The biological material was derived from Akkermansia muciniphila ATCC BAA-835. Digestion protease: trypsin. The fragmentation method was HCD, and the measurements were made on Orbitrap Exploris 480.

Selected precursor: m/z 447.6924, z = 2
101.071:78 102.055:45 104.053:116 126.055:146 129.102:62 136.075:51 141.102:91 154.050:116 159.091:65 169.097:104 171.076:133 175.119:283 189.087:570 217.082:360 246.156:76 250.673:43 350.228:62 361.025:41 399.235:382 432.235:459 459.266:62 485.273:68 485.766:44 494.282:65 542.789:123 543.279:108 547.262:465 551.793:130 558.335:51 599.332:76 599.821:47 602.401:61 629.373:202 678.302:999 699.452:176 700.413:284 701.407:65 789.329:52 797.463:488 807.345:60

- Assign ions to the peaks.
  imm E = 102.055, imm M = 104.053, imm W = 159.091, y1 = 175.119, a2 = 189.087, b2 = 217.082, y2 = 246.156, y3 = 432.235, y4 = 547.262, y5 = 678.302, y6-H2O = 789.329, y6 = 807.345

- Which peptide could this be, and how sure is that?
  SEMDWAR
Reliability: 99%
Next best: nothing close

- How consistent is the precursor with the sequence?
  The mass error is +0.1 ppm, as the calculated m/z is 447.6924.

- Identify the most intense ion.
  m/z 678.302: y5, the last 5 residues (MDWAR), charge 1+.

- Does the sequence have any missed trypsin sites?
  It has none.